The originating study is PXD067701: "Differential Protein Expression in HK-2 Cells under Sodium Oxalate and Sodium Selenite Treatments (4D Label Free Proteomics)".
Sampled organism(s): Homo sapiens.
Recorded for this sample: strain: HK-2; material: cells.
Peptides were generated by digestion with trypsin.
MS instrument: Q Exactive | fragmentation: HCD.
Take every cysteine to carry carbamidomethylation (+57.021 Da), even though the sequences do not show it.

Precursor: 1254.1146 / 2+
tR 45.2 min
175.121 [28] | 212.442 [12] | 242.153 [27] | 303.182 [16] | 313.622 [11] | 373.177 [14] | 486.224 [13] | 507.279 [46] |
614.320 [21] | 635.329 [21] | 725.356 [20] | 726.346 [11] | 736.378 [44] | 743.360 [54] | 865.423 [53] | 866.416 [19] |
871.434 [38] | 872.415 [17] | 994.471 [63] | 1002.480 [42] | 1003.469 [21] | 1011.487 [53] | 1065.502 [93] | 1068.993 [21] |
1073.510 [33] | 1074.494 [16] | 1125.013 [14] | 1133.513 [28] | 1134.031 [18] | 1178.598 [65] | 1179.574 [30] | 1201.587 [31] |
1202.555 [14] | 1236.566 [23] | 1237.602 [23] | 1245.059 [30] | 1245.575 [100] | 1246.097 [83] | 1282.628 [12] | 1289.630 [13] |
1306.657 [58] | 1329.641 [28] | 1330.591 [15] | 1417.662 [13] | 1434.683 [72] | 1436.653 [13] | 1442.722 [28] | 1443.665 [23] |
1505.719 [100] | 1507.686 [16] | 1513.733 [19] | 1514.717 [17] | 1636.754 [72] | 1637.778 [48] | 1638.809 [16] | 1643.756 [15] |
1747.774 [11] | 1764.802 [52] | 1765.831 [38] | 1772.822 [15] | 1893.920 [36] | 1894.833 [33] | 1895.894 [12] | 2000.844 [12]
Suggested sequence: LQEDKEQMAQQLAEETQGFQR, probability 99%
PTMs: none | Molecular formula: C104H167N31O39S | Monoisotopic mass: 2506.1758 Da | Matched intensity: 69% | Protein: Plectin (PLEC, Q15149) | Species: Homo sapiens | Neutral mass: 2506.215 Da | Residues the ladder does not order: L1-Q2, G18-F19
Peak annotations:
ion	m/z
y1 +R	175.121
y2 +Q	303.182
y4 +GF	507.279
y5 +Q	635.329
y6 +T	736.378
y7 +E	865.423
y8 +E	994.471
y9 +A	1065.502
y10 +L	1178.598
y11 +Q	1306.657
y12 +Q	1434.683
y13 +A	1505.719
y14 +M	1636.754
y15 +Q	1764.802
y16 +E	1893.920
y17 2+ +K	1011.487
y18 2+ +D	1068.993
y19 2+ +E	1133.513
b2 +LQ	242.153
b4 +ED	486.224
b5 +K	614.320
b6 +E	743.360
b7 +Q	871.434
b9 +MA	1073.510
b11 +QQ	1329.641
b12 +L	1442.722
b13 +A	1513.733
y11-NH3	1289.630
y12-NH3	1417.662
y15-NH3	1747.774
y17-H2O 2+	1002.480
y19-NH3 2+	1125.013
b6-H2O	725.356
b6-NH3	726.346
prec-NH3 2+	1245.575
int EDK	373.177